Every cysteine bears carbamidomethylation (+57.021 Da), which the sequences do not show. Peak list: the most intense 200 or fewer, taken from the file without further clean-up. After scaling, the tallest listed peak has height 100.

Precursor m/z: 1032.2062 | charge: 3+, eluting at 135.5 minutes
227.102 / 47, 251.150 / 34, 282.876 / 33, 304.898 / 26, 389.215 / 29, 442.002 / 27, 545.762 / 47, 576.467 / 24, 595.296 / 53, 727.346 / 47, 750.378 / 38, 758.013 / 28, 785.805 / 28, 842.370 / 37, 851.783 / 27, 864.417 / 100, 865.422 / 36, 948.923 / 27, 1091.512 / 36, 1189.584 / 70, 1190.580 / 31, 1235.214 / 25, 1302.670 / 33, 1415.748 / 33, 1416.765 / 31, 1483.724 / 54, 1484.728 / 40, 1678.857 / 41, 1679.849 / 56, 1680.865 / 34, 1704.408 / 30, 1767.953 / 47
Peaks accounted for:
m/z 389.215: y4
m/z 727.346: y8
m/z 842.370: y9
m/z 1483.724: y15
m/z 1679.849: y17
m/z 251.150: b2
m/z 750.378: b7
m/z 864.417: b8
m/z 545.762: b10 2+
m/z 1189.584: b11
m/z 595.296: b11 2+
m/z 1302.670: b12
m/z 1415.748: b13
m/z 227.102: PE internal
m/z 865.422: b8 M+1
m/z 1190.580: b11 M+1
m/z 1484.728: y15 M+1
m/z 1680.865: y17 M+1
Peptide: HIADLAENPEVILPVPAFNVIN(deam)GGSHAGNK, probable, 90%
Formula: C138H216N38O43; Calculated mass: 3093.5883 Da; Explained intensity: 66%; Backbone bonds with an ion: 11 of 29; From protein: phosphopyruvate hydratase (eno1b, A0A671XLB5); Species: Sparus aurata; Measured neutral mass: 3093.597 Da; Residues the ladder does not order: H1-I2, A3-E7, P9-E10, P14-V15, P16-I21, G23-H26, A27-K30

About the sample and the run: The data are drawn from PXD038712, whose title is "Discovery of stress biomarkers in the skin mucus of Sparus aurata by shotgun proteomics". The sample material stems from Sparus aurata. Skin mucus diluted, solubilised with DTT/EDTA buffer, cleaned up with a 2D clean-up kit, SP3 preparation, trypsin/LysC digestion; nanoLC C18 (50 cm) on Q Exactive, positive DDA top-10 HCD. Experimental condition: material: skin mucus; treatment: hypoxia. Proteolysis was carried out with trypsin. Acquisition was done on Q Exactive.